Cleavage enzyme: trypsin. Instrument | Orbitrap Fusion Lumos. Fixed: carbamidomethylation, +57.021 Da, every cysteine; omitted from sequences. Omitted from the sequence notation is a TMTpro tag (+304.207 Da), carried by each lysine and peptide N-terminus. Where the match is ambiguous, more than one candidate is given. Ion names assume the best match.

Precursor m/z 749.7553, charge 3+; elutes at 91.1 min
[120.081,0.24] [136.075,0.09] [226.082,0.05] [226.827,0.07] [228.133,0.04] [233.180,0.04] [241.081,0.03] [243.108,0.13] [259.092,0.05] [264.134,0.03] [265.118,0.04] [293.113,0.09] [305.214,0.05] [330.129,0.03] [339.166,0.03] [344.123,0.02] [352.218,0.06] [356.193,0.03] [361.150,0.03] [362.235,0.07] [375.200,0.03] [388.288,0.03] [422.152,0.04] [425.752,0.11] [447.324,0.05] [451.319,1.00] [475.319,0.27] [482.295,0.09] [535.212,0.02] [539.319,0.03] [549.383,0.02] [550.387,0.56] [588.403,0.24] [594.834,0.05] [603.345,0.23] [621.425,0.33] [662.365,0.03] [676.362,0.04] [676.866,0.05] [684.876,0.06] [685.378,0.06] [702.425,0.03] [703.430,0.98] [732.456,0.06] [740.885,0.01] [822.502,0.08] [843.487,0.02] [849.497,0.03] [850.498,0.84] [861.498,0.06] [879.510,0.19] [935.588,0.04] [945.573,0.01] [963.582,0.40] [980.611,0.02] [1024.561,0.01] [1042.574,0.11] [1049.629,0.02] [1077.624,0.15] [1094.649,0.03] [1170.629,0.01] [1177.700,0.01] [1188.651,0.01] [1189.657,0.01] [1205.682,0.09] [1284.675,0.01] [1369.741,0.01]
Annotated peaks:
ion	m/z
y1+	451.319
y2+	550.387
y3+	621.425
y5+	879.510
y6+	1042.574
y7+	1170.629
y8+	1284.675
b1+	362.235
b2+	475.319
b3+	588.403
b4+	703.430
b5+	850.498
b6+	963.582
b7+	1077.624
b8+	1205.682
y4-H2O+	732.456
y5-H2O+	861.498
y6-H2O+	1024.561
b6-H2O+	945.573
b8-NH3+	1188.651
a2+	447.324
a5+	822.502
a6+	935.588
a7+	1049.629
int. LN	228.133
int. EE-H2O	241.081
int. NQ	243.108
int. EE	259.092
int. YE-CO	265.118
int. YE	293.113
int. EEA	330.129
int. LNQ	356.193
int. FLN	375.200
int. YEE	422.152
int. NQYE	535.212
immonium F	120.081
immonium Y	136.075
cleaved tag	305.214
b8-NH3+ 13C	1189.657
Top hit: GIIDFLNQYEEAVK
Match probability: 99%
Calculated mass: 2246.2444 Da
Share of listed intensity explained: 83%
Backbone bonds with an ion: 12 of 13